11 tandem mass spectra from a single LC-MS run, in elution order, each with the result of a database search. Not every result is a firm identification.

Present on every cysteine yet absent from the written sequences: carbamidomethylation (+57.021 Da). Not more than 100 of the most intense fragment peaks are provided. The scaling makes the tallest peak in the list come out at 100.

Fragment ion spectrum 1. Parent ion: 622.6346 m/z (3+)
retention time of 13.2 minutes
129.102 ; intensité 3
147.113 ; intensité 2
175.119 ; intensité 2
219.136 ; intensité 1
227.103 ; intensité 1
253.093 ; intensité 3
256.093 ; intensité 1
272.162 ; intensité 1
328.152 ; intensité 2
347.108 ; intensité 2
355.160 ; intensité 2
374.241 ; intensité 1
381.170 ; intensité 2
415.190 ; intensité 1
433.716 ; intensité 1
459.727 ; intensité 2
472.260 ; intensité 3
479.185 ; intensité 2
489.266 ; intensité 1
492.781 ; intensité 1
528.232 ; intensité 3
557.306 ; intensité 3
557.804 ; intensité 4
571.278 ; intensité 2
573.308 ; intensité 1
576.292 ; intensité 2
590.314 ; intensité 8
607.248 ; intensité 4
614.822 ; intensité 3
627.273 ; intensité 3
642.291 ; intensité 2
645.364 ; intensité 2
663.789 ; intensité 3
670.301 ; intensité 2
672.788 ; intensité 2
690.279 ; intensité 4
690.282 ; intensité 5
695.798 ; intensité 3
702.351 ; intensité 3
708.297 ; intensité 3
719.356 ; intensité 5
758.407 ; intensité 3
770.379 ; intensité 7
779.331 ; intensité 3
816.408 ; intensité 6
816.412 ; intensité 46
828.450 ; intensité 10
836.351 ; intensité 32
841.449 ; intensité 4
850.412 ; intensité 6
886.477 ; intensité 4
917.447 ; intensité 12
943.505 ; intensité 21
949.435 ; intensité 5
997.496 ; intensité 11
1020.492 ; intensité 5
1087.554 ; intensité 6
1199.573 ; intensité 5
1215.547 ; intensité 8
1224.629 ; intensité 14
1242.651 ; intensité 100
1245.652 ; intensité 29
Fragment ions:
147.113  y1
489.266  y5
590.314  y6
719.356  y7
816.412  y8
917.447  y9
1087.554  y11
253.093  b2
479.185  b4
607.248  b5
708.297  b6
779.331  b7
836.351  b8
949.435  b9
129.102  y1-H2O
272.162  y3-NH3
690.282  b6-H2O
328.152  int(TPE)
355.160  int(PEQ)
528.232  int(PETAE)
Leading candidate: HDPEQTAGITPETAEAAK, 99%
Theoretical neutral mass: 1864.8803 Da | Bonds covered: 12 of 17 | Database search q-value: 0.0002 | Neutral mass: 1864.882 Da

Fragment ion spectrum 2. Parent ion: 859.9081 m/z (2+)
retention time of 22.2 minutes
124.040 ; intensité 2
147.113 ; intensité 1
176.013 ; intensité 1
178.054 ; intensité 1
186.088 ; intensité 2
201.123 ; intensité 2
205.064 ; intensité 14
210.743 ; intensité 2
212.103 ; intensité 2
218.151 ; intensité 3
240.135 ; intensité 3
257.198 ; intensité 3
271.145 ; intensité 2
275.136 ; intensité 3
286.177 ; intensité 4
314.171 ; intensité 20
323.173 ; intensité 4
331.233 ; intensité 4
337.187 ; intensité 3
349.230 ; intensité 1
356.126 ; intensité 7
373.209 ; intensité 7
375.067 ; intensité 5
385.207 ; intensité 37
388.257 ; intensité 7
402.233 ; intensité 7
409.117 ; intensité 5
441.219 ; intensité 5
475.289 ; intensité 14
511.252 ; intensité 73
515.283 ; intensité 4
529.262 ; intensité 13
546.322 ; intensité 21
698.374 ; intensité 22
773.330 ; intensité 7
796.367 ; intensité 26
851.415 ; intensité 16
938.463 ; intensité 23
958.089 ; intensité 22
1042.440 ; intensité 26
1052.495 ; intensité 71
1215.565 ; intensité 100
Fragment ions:
147.113  y1
851.415  y7
938.463  y8
1052.495  y9
1215.565  y10
205.064  b2
257.198  y2-H2O
373.209  y3-NH3
Leading candidate: GM[Oxidation]LSVYNSFNEADKK, 90%
Theoretical neutral mass: 1717.7981 Da | Bonds covered: 6 of 14 | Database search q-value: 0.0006 | Neutral mass: 1717.802 Da

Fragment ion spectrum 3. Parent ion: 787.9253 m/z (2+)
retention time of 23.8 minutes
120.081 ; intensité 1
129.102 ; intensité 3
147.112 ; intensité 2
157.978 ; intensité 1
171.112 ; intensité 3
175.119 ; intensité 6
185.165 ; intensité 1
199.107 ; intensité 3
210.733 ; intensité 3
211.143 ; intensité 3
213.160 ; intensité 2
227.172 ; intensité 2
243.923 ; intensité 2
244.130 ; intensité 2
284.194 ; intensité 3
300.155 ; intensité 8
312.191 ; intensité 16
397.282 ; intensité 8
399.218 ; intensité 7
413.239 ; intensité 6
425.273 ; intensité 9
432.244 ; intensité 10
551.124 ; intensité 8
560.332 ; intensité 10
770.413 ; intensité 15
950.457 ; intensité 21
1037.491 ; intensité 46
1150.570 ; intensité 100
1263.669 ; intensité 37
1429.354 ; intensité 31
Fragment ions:
147.112  y1
432.244  y4
950.457  y9
1037.491  y10
1150.570  y11
1263.669  y12
199.107  b2
312.191  b3
425.273  b4
129.102  y1-H2O
171.112  a2
284.194  a3
397.282  a4
211.143  int(PL)
227.172  int(LI)
244.130  int(DK)
Leading candidate: TPLIISGMSDKPSTK, 99%
Theoretical neutral mass: 1573.8385 Da | Bonds covered: 7 of 14 | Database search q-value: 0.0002 | Neutral mass: 1573.836 Da

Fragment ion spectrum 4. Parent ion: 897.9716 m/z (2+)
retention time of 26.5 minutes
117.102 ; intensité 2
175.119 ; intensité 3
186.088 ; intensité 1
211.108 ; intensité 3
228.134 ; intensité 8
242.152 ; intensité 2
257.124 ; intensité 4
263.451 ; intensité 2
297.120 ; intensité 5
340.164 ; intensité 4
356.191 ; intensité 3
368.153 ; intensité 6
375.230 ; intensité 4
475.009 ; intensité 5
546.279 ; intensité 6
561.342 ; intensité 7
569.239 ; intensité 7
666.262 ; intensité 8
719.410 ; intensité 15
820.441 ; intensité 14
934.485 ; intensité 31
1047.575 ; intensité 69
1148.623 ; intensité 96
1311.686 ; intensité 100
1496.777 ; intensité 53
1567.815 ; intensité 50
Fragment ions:
175.119  y1
375.230  y3
561.342  y5
719.410  y7
820.441  y8
934.485  y9
1047.575  y10
1148.623  y11
1311.686  y12
1496.777  y15
1567.815  y16
228.134  b2
356.191  b4
211.108  b2-NH3
186.088  int(AGG)
257.124  int(QAG)
Leading candidate: VQAGGAYTLNTASSVTVR, 99%
Theoretical neutral mass: 1793.9272 Da | Bonds covered: 12 of 17 | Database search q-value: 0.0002 | Neutral mass: 1793.929 Da

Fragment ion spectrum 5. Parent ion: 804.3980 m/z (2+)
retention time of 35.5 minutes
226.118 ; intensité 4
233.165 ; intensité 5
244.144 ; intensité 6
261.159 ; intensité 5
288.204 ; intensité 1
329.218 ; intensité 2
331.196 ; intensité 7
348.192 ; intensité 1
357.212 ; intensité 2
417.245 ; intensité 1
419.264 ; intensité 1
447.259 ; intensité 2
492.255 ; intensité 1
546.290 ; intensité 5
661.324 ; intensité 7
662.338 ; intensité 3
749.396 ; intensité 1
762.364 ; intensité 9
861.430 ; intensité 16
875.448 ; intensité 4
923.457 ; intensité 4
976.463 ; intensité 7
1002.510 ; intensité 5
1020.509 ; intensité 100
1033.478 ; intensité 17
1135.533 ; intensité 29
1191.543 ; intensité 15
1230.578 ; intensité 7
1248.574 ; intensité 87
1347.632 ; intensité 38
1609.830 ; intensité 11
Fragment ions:
288.204  y2
546.290  y4
661.324  y5
762.364  y6
861.430  y7
976.463  y8
1033.478  y9
1248.574  y12
1347.632  y13
261.159  b2
417.245  b4
1191.543  b12
1230.578  y12-H2O
233.165  a2
Leading candidate: IFVGGTGDVTDEELR, 99%
Theoretical neutral mass: 1606.7839 Da | Bonds covered: 11 of 14 | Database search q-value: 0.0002 | Neutral mass: 1606.781 Da

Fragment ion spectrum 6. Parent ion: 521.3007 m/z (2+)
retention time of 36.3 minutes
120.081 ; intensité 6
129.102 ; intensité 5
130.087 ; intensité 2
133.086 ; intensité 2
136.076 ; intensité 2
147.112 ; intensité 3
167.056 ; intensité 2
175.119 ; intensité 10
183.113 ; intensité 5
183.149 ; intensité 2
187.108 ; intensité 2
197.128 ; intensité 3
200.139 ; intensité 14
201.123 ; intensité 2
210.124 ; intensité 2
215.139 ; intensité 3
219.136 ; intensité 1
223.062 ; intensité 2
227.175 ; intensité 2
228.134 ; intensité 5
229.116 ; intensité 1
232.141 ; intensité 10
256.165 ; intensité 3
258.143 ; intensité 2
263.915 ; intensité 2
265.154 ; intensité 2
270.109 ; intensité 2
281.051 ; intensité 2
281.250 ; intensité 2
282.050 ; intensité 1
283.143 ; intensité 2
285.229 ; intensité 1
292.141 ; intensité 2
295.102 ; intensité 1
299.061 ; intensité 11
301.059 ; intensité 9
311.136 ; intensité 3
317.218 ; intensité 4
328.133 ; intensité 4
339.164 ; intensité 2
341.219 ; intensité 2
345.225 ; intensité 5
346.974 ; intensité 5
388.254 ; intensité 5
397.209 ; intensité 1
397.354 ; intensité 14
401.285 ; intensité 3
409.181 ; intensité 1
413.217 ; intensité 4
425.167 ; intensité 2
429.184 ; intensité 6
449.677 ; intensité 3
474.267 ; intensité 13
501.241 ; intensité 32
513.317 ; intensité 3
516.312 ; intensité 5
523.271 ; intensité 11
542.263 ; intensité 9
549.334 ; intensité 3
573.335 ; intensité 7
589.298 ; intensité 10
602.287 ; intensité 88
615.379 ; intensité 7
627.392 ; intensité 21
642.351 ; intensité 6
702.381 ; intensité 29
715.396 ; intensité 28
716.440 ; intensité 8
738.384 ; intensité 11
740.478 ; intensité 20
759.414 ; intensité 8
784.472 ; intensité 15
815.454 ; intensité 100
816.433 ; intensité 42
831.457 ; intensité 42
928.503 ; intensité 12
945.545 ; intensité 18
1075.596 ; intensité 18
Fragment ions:
175.119  y1
401.285  y3
516.312  y4
615.379  y5
716.440  y6
831.457  y7
928.503  y8
183.149  a2
Leading candidate: LPDTVDIIR, 90%
Theoretical neutral mass: 1040.5866 Da | Bonds covered: 7 of 8 | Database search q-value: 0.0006 | Neutral mass: 1040.587 Da
Probable co-eluting peptide: LIGWGQIQK (2+, m/z 521.81): y1 147.112, b2 227.175, y3 388.254, y5 573.335, y6 759.414, y7 816.433

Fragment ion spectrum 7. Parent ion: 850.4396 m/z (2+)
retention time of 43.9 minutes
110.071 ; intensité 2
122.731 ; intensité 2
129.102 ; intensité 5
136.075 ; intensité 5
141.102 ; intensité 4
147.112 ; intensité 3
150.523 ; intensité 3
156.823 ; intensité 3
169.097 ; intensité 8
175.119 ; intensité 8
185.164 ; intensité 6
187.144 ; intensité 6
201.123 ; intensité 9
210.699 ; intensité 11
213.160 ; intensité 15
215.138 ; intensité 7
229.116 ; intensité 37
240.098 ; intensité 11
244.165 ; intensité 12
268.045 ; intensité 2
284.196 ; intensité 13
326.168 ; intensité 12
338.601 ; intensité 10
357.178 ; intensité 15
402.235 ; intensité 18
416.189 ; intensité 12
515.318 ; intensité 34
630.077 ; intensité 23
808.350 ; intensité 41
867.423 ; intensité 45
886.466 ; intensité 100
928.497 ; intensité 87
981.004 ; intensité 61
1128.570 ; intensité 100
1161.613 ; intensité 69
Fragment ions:
147.112  y1
244.165  y2
402.235  y4
515.318  y5
928.497  y9
1128.570  y11
229.116  b2
129.102  y1-H2O
201.123  a2
Leading candidate: VELTEAEANDIISAPK, 90%
Theoretical neutral mass: 1698.8676 Da | Bonds covered: 7 of 15 | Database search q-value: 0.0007 | Neutral mass: 1698.865 Da

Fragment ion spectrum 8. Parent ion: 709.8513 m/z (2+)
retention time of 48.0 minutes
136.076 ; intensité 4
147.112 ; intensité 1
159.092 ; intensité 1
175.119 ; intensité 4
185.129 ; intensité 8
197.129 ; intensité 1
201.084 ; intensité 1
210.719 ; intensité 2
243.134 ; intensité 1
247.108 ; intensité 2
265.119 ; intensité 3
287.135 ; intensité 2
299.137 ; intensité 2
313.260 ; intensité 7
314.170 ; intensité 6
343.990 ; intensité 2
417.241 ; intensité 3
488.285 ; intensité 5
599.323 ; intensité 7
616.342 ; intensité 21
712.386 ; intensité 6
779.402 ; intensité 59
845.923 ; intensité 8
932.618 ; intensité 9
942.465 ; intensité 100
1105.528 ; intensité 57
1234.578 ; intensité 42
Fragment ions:
175.119  y1
417.241  y3
488.285  y4
616.342  y5
779.402  y6
942.465  y7
1105.528  y8
1234.578  y9
185.129  b2
314.170  b3
287.135  y2-NH3
599.323  y5-NH3
243.134  int(LE)
136.076  imm(Y)
Leading candidate: ALEYYYQALER, 99%
Theoretical neutral mass: 1417.6878 Da | Bonds covered: 8 of 10 | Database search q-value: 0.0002 | Neutral mass: 1417.688 Da

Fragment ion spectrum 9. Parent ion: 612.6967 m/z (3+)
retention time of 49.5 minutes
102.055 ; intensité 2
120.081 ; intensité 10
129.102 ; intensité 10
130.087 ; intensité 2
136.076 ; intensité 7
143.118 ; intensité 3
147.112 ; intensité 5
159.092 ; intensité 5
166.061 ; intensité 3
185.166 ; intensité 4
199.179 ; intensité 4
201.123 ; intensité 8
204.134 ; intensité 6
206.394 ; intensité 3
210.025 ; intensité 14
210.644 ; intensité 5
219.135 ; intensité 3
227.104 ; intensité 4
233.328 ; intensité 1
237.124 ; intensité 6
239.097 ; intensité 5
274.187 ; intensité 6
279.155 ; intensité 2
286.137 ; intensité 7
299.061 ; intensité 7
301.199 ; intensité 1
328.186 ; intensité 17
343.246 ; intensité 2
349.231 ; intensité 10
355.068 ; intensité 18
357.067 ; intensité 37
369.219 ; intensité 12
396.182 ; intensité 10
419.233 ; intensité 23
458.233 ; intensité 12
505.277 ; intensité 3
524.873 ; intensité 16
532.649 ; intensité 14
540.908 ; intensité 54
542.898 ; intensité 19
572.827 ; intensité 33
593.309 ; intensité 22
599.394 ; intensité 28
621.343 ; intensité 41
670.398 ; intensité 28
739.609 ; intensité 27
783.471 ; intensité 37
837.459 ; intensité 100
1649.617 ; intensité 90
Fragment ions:
837.459  y8
419.233  y8²⁺
572.827  y11²⁺
102.055  imm(E)
Leading candidate: LPASLLPPPLPEGGKPPR, 60%
Neutral mass: 1835.068 Da

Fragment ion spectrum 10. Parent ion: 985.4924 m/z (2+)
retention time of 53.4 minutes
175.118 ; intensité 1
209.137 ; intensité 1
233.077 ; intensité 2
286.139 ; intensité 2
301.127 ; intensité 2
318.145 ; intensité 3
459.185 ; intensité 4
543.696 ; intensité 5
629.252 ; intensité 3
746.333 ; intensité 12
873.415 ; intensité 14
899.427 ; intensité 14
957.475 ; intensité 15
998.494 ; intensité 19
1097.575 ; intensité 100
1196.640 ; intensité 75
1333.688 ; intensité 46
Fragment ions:
175.118  y1
899.427  y7
998.494  y8
1097.575  y9
1196.640  y10
1333.688  y11
286.139  b3
873.415  b8
301.127  int(YH)
Leading candidate: GLDSTYHVVVNNFYVSR, 90%
Theoretical neutral mass: 1968.9694 Da | Bonds covered: 7 of 16 | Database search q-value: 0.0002 | Neutral mass: 1968.970 Da

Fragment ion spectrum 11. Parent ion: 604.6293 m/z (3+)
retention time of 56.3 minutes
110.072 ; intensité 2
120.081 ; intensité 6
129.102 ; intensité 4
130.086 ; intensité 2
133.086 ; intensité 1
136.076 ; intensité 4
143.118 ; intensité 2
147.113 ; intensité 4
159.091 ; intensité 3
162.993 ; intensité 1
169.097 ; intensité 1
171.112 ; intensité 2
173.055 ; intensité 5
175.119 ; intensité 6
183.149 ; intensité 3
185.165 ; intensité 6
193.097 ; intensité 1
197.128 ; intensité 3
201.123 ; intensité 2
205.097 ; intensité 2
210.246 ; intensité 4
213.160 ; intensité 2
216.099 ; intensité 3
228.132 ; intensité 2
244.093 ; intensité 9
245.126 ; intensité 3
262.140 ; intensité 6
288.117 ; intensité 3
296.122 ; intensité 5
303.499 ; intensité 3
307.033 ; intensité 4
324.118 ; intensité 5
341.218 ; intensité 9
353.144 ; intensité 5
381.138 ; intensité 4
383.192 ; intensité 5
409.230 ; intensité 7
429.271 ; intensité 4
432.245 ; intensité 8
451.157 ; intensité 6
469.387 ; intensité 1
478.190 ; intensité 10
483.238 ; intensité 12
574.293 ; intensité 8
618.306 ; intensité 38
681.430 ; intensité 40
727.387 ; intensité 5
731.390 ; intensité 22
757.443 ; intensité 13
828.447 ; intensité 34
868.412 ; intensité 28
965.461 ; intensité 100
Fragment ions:
175.119  y1
409.230  y3
868.412  y7
965.461  y8
483.238  y8²⁺
173.055  b2
244.093  b3
216.099  a3
110.072  imm(H)
120.081  imm(F)
Leading candidate: DGALELTFPAEVCPHR, 90%
Theoretical neutral mass: 1810.8672 Da | Bonds covered: 6 of 15 | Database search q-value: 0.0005 | Neutral mass: 1810.866 Da

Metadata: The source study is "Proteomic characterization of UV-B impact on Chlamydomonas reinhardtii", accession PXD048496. The sample analysed here came from Chlamydomonas reinhardtii. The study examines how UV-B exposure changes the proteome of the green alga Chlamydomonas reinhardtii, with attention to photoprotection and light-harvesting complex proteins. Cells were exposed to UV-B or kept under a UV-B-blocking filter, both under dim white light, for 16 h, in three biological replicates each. The sample: material: cells, membrane-enriched pellet; treatment: UV-B; time: 16 h; medium: High Salt Medium. For digestion, trypsin was used. The data come from Q Exactive HF.